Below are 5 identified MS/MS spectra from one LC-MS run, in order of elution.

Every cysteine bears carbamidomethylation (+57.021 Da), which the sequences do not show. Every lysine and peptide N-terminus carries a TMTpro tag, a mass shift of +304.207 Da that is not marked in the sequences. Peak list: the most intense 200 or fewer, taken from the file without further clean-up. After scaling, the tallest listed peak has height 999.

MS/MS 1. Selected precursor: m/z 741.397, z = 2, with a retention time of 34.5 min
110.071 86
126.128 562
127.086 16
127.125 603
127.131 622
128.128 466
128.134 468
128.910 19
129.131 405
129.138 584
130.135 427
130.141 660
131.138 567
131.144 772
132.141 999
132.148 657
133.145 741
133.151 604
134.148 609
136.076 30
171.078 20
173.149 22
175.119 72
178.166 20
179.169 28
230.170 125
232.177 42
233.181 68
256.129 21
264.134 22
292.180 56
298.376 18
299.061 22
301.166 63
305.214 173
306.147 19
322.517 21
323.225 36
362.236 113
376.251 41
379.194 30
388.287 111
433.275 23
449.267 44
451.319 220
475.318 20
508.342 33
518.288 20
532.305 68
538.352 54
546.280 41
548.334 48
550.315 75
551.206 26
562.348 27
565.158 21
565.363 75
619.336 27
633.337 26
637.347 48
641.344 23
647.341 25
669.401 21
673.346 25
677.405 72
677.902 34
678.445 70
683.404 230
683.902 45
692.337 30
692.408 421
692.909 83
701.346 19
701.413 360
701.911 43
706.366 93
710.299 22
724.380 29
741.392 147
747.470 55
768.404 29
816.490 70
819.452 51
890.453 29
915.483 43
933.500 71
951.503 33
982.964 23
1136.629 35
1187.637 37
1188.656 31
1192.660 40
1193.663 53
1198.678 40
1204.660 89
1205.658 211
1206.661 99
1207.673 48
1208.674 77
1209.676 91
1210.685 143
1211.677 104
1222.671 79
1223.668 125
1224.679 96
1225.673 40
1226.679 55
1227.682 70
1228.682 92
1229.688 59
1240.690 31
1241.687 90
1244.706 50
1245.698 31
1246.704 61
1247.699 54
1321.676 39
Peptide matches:
  GSTSS[Phospho]LNK: 0.98
Monoisotopic mass: 1480.7784 Da
Share of listed intensity explained: 72%
Bond coverage: 7 of 7
Taxon: Homo sapiens
Peak assignments: {"451.32": "y1", "565.36": "y2", "678.45": "y3", "362.24": "b1", "449.27": "b2", "550.32": "b3", "637.35": "b4", "548.33": "y2-NH3", "747.47": "y4-H3PO4", "532.31": "b3-H2O", "619.34": "b4-H2O", "706.37": "b5-H3PO4", "819.45": "b6-H3PO4", "933.50": "b7-H3PO4", "692.41": "precursor-H3PO4^2+", "741.39": "precursor^2+", "305.21": "intact tag", "126.13": "tag reporter", "127.13": "tag reporter", "127.13": "tag reporter", "128.13": "tag reporter", "128.13": "tag reporter", "129.13": "tag reporter", "129.14": "tag reporter", "130.14": "tag reporter", "130.14": "tag reporter", "131.14": "tag reporter", "131.14": "tag reporter", "132.14": "tag reporter", "132.15": "tag reporter", "133.15": "tag reporter", "133.15": "tag reporter", "134.15": "tag reporter", "692.91": "precursor-H3PO4^2+ iso1"}

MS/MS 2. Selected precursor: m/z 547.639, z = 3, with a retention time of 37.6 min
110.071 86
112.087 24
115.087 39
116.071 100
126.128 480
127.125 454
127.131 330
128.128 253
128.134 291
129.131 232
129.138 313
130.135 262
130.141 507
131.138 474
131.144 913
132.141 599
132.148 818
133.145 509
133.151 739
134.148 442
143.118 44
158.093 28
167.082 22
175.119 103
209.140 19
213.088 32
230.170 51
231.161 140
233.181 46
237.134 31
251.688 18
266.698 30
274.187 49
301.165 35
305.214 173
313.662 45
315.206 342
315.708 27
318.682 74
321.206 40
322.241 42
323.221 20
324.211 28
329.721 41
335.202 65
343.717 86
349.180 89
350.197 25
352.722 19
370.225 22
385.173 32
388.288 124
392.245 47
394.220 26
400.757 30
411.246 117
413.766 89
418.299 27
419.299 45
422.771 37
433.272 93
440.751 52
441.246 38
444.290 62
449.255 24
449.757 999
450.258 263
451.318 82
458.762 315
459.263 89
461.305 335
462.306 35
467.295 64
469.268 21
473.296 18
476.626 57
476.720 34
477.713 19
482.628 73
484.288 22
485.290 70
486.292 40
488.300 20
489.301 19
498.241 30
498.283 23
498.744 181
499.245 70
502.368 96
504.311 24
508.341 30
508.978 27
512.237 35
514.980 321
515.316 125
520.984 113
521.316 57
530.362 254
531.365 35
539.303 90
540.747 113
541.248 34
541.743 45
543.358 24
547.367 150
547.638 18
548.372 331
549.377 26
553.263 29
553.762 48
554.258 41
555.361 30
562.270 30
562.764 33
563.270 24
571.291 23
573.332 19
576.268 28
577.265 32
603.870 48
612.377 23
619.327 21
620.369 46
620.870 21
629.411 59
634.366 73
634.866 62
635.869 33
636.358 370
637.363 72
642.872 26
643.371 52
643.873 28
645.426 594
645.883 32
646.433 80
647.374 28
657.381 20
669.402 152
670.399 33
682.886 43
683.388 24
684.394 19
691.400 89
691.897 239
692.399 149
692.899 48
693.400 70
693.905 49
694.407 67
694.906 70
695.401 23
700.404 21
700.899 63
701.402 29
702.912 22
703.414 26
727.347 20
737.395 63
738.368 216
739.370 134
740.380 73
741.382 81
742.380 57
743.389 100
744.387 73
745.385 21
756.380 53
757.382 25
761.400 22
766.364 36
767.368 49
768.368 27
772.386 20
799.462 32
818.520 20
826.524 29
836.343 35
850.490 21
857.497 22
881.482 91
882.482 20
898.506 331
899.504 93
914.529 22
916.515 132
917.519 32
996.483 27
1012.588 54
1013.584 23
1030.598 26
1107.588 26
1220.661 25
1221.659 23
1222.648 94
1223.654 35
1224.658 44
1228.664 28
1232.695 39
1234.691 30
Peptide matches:
  RVS[Phospho]GPDPKP: 0.99
Monoisotopic mass: 1639.8944 Da
Share of listed intensity explained: 58%
Bond coverage: 5 of 8
Taxon: Homo sapiens
Peak assignments: {"116.07": "y1", "645.43": "y3", "323.22": "y3^2+", "857.50": "y5", "914.53": "y6", "231.16": "b1^2+", "996.48": "b6", "498.74": "b6^2+", "530.36": "y2-H2O", "449.26": "y6-NH3^2+", "543.36": "b2-NH3", "629.41": "b3-H3PO4", "315.21": "b3-H3PO4^2+", "767.37": "b4-NH3", "343.72": "b4-H3PO4^2+", "392.25": "b5-H3PO4^2+", "898.51": "b6-H3PO4", "449.76": "b6-H3PO4^2+", "498.28": "b7-H3PO4^2+", "514.98": "precursor-H3PO4^3+", "547.64": "precursor^3+", "112.09": "immonium R-NH3", "305.21": "intact tag", "126.13": "tag reporter", "127.13": "tag reporter", "127.13": "tag reporter", "128.13": "tag reporter", "128.13": "tag reporter", "129.13": "tag reporter", "129.14": "tag reporter", "130.14": "tag reporter", "130.14": "tag reporter", "131.14": "tag reporter", "131.14": "tag reporter", "132.14": "tag reporter", "132.15": "tag reporter", "133.15": "tag reporter", "133.15": "tag reporter", "134.15": "tag reporter", "315.71": "b3-H3PO4^2+ iso1", "450.26": "b6-H3PO4^2+ iso1", "499.25": "b6^2+ iso1", "515.32": "precursor-H3PO4^3+ iso1", "531.37": "y2-H2O iso1", "646.43": "y3 iso1", "768.37": "b4-NH3 iso1", "899.50": "b6-H3PO4 iso1"}

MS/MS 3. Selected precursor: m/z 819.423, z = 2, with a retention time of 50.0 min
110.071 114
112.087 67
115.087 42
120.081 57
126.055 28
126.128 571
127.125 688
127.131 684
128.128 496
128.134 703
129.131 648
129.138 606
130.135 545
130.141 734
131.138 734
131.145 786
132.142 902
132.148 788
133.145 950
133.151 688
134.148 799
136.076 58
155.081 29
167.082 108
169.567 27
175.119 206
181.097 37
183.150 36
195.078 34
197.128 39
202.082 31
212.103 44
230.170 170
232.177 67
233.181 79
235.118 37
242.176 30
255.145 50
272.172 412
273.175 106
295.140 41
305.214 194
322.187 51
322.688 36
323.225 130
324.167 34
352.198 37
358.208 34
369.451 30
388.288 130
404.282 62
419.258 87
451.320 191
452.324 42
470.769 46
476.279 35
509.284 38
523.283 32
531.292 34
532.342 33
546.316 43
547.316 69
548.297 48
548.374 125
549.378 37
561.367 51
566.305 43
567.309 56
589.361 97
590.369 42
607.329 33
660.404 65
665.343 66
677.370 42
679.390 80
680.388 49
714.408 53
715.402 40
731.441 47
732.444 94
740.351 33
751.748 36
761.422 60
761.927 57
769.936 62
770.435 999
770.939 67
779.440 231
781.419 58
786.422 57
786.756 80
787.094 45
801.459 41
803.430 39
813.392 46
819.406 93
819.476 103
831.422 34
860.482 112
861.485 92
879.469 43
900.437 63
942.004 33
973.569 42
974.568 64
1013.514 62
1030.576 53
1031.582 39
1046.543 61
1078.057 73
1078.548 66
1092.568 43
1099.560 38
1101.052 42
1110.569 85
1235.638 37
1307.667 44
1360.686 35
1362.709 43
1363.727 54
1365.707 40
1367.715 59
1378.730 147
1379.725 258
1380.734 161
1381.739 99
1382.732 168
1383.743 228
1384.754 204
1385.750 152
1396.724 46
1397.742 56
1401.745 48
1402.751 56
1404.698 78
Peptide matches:
  NGLAAELGPAS[Phospho]PR via the M+1 peak: 0.99
Monoisotopic mass: 1635.8306 Da
Share of listed intensity explained: 71%
Bond coverage: 10 of 12
Taxon: Homo sapiens
Peak assignments: {"175.12": "y1", "272.17": "y2", "419.26": "b1", "476.28": "b2", "589.36": "b3", "660.40": "b4", "731.44": "b5", "860.48": "b6", "973.57": "b7", "1030.58": "b8", "255.15": "y2-NH3", "509.28": "y5-H3PO4", "566.31": "y6-H3PO4", "679.39": "y7-H3PO4", "879.47": "y9-H3PO4", "714.41": "b5-NH3", "561.37": "a3", "769.94": "precursor-H3PO4^2+", "112.09": "immonium R-NH3", "305.21": "intact tag", "126.13": "tag reporter", "127.13": "tag reporter", "127.13": "tag reporter", "128.13": "tag reporter", "128.13": "tag reporter", "129.13": "tag reporter", "129.14": "tag reporter", "130.14": "tag reporter", "130.14": "tag reporter", "131.14": "tag reporter", "131.15": "tag reporter", "132.14": "tag reporter", "132.15": "tag reporter", "133.15": "tag reporter", "133.15": "tag reporter", "134.15": "tag reporter", "273.18": "y2 iso1", "567.31": "y6-H3PO4 iso1", "590.37": "b3 iso1", "680.39": "y7-H3PO4 iso1", "732.44": "b5 iso1", "770.44": "precursor-H3PO4^2+ iso1", "770.94": "precursor-H3PO4^2+ iso2", "861.49": "b6 iso1", "974.57": "b7 iso1", "1031.58": "b8 iso1"}

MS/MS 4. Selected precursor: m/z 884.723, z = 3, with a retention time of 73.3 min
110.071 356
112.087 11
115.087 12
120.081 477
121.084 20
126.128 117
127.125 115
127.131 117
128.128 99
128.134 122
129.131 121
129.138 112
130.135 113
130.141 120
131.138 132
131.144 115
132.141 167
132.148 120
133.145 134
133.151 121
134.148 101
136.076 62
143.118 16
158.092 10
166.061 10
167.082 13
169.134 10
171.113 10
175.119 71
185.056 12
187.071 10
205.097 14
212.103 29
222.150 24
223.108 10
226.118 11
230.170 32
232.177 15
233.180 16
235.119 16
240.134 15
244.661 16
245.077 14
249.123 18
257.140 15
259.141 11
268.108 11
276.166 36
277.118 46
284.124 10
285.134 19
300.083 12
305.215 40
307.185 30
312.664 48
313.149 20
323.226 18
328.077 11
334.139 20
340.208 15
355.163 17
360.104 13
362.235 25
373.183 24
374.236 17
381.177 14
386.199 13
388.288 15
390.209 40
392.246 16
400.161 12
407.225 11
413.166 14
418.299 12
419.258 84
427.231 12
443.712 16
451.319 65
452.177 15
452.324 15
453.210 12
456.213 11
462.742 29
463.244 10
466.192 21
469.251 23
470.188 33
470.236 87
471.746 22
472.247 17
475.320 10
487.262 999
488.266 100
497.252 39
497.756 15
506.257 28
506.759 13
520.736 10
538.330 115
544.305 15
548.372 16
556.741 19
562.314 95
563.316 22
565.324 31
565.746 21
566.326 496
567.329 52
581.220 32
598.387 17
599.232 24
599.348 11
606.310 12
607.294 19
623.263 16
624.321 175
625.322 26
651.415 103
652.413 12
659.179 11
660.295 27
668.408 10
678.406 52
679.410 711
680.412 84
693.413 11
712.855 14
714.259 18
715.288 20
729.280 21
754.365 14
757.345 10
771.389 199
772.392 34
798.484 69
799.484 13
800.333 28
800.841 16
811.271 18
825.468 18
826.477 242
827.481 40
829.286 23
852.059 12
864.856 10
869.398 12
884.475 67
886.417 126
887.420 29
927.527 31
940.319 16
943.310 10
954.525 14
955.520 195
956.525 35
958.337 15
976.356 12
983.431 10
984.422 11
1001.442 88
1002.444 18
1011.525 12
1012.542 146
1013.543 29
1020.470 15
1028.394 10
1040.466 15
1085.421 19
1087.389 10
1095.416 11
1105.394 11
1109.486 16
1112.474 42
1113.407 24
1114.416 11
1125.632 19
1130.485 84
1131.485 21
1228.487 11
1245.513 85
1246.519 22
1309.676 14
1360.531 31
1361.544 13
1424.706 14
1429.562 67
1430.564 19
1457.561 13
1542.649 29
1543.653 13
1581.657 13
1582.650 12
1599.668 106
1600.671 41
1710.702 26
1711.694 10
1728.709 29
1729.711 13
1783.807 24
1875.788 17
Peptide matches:
  GGFLFEGLS[Phospho]DDEDDFHPNTR: 0.99
Monoisotopic mass: 2651.1502 Da
Share of listed intensity explained: 84%
Bond coverage: 19 of 19
Taxon: Homo sapiens
Peak assignments: {"175.12": "y1", "276.17": "y2", "390.21": "y3", "487.26": "y4", "624.32": "y5", "312.66": "y5^2+", "771.39": "y6", "386.20": "y6^2+", "886.42": "y7", "443.71": "y7^2+", "1001.44": "y8", "1130.49": "y9", "565.75": "y9^2+", "1245.51": "y10", "623.26": "y10^2+", "1360.53": "y11", "362.24": "b1", "419.26": "b2", "566.33": "b3", "679.41": "b4", "826.48": "b5", "955.52": "b6", "1012.54": "b7", "1125.63": "b8", "158.09": "y1-NH3", "259.14": "y2-NH3", "373.18": "y3-NH3", "469.25": "y4-H2O", "470.24": "y4-NH3", "606.31": "y5-H2O", "607.29": "y5-NH3", "754.37": "y6-NH3", "869.40": "y7-NH3", "983.43": "y8-H2O", "984.42": "y8-NH3", "1112.47": "y9-H2O", "556.74": "y9-H2O^2+", "1228.49": "y10-NH3", "1429.56": "y12-H3PO4", "715.29": "y12-H3PO4^2+", "1542.65": "y13-H3PO4", "1599.67": "y14-H3PO4", "800.33": "y14-H3PO4^2+", "1728.71": "y15-H3PO4", "864.86": "y15-H3PO4^2+", "1875.79": "y16-H3PO4", "1309.68": "b10-H3PO4", "1424.71": "b11-H3PO4", "1783.81": "b14-H3PO4", "538.33": "a3", "651.42": "a4", "798.48": "a5", "927.53": "a6", "852.06": "precursor-H3PO4^3+", "143.12": "int. GL-CO", "171.11": "int. GL", "187.07": "int. EG", "205.10": "int. GF", "212.10": "int. PN", "235.12": "int. HP", "245.08": "int. DE", "249.12": "int. FE-CO", "257.14": "int. FH-CO", "277.12": "int. FE", "285.13": "int. FH", "313.15": "int. PNT", "334.14": "int. FEG", "360.10": "int. DDE", "400.16": "int. DFH", "110.07": "immonium H", "112.09": "immonium R-NH3", "120.08": "immonium F", "305.22": "intact tag", "126.13": "tag reporter", "127.13": "tag reporter", "127.13": "tag reporter", "128.13": "tag reporter", "128.13": "tag reporter", "129.13": "tag reporter", "129.14": "tag reporter", "130.14": "tag reporter", "130.14": "tag reporter", "131.14": "tag reporter", "131.14": "tag reporter", "132.14": "tag reporter", "132.15": "tag reporter", "133.15": "tag reporter", "133.15": "tag reporter", "134.15": "tag reporter", "121.08": "immonium F iso1", "488.27": "y4 iso1", "567.33": "b3 iso1", "625.32": "y5 iso1", "652.41": "a4 iso1", "680.41": "b4 iso1", "772.39": "y6 iso1", "799.48": "a5 iso1", "800.84": "y14-H3PO4^2+ iso1", "827.48": "b5 iso1", "887.42": "y7 iso1", "956.53": "b6 iso1", "1002.44": "y8 iso1", "1013.54": "b7 iso1", "1131.49": "y9 iso1", "1246.52": "y10 iso1", "1361.54": "y11 iso1", "1430.56": "y12-H3PO4 iso1", "1543.65": "y13-H3PO4 iso1", "1600.67": "y14-H3PO4 iso1", "1729.71": "y15-H3PO4 iso1"}

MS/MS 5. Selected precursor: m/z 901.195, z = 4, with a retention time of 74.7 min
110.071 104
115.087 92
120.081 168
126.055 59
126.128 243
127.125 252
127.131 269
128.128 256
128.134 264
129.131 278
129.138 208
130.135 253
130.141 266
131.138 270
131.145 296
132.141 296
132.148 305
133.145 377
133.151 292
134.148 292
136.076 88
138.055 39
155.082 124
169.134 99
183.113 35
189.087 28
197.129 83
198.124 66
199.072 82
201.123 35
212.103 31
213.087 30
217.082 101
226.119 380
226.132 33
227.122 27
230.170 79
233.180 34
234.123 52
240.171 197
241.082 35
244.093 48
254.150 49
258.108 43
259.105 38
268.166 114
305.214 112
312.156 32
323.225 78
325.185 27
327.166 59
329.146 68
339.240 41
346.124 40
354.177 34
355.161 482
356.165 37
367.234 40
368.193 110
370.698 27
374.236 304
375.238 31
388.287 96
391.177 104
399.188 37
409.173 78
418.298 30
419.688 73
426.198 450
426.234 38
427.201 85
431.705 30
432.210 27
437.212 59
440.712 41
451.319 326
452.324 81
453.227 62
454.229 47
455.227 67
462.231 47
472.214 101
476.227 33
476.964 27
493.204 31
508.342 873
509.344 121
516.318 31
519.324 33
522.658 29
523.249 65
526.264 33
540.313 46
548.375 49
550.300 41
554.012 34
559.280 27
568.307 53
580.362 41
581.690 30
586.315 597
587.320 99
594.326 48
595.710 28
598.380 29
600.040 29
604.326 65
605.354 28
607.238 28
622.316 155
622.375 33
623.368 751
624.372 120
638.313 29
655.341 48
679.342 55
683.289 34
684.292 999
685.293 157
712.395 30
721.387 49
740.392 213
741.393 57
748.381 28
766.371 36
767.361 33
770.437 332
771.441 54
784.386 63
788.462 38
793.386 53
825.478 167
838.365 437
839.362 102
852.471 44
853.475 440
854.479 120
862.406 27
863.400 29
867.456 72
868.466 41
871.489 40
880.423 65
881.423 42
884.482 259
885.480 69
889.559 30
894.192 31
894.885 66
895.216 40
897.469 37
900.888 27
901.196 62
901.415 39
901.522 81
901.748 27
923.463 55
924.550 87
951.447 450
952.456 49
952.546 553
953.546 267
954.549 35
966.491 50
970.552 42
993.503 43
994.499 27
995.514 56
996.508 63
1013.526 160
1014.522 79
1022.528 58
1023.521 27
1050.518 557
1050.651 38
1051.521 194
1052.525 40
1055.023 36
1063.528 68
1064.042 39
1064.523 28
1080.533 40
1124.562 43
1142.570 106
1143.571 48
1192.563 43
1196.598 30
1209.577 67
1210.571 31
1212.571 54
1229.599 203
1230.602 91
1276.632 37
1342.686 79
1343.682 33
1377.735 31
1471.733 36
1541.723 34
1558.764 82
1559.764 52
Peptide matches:
  S[Phospho]PDPGIVPQEAPVGNSLSELSEENFDGK via the M+1 peak: 0.90
  S[Phospho]PDPGIVPQEAPVGN[Deamidated]SLSELSEENFDGK: 0.05
The extra dalton could be deamidation or an isotope peak.
Monoisotopic mass: 3599.7529 Da
Share of listed intensity explained: 78%
Bond coverage: 17 of 27
Taxon: Homo sapiens
Peak assignments, taking the likeliest candidate: {"451.32": "y1", "508.34": "y2", "623.37": "y3", "770.44": "y4", "884.48": "y5", "1013.53": "y6", "1142.57": "y7", "1229.60": "y8", "1342.69": "y9", "1471.73": "y10", "1558.76": "y11", "1063.53": "y17^2+", "472.21": "b1", "684.29": "b3", "838.37": "b5", "951.45": "b6", "1050.52": "b7", "605.35": "y3-H2O", "867.46": "y5-NH3", "995.51": "y6-H2O", "996.51": "y6-NH3", "1124.56": "y7-H2O", "1212.57": "y8-NH3", "1541.72": "y11-NH3", "1055.02": "y17-NH3^2+", "586.32": "b3-H3PO4", "740.39": "b5-H3PO4", "853.48": "b6-H3PO4", "952.55": "b7-H3PO4", "1377.74": "b11-H3PO4", "1022.53": "a7", "155.08": "int. PG", "169.13": "int. VP-CO", "183.11": "int. SL-H2O", "189.09": "int. SE-CO", "197.13": "int. VP", "198.12": "int. PQ-CO", "199.07": "int. SE-H2O", "201.12": "int. SL", "213.09": "int. PD", "217.08": "int. SE", "226.12": "int. PQ", "244.09": "int. EN", "254.15": "int. PVG", "258.11": "int. QE", "259.11": "int. GNS", "268.17": "int. PGI", "325.19": "int. VPQ", "329.15": "int. QEA", "346.12": "int. SEE", "355.16": "int. PQE", "367.23": "int. PGIV", "368.19": "int. PVGN", "426.20": "int. PQEA", "454.23": "int. VPQE", "455.23": "int. PVGNS", "523.25": "int. PQEAP", "568.31": "int. PVGNSL", "622.32": "int. PQEAPV", "120.08": "immonium F", "305.21": "intact tag", "126.13": "tag reporter", "127.13": "tag reporter", "127.13": "tag reporter", "128.13": "tag reporter", "128.13": "tag reporter", "129.13": "tag reporter", "129.14": "tag reporter", "130.14": "tag reporter", "130.14": "tag reporter", "131.14": "tag reporter", "131.15": "tag reporter", "132.14": "tag reporter", "132.15": "tag reporter", "133.15": "tag reporter", "133.15": "tag reporter", "134.15": "tag reporter", "227.12": "int. PQ iso1", "356.17": "int. PQE iso1", "427.20": "int. PQEA iso1", "452.32": "y1 iso1", "509.34": "y2 iso1", "587.32": "b3-H3PO4 iso1", "624.37": "y3 iso1", "685.29": "b3 iso1", "741.39": "b5-H3PO4 iso1", "771.44": "y4 iso1", "839.36": "b5 iso1", "854.48": "b6-H3PO4 iso1", "868.47": "y5-NH3 iso1", "885.48": "y5 iso1", "952.46": "b6 iso1", "953.55": "b7-H3PO4 iso1", "954.55": "b7-H3PO4 iso2", "1014.52": "y6 iso1", "1051.52": "b7 iso1", "1052.53": "b7 iso2", "1143.57": "y7 iso1", "1230.60": "y8 iso1", "1343.68": "y9 iso1", "1559.76": "y11 iso1"}

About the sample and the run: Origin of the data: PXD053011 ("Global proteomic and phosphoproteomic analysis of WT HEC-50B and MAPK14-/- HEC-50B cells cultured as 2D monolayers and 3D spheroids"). The sample derives from Homo sapiens. Sample conditions: strain: HEC-50B; material: cells; time: 12 days culture; extract: phosphopeptides (Fe-NTA enrichment); mixed conditions: wild type and MAPK14 knockout, 2D monolayer and 3D spheroid; fraction: 1. Proteins were cut into peptides with trypsin. Fragmentation was carried out by HCD, with Orbitrap Exploris 480 as the instrument.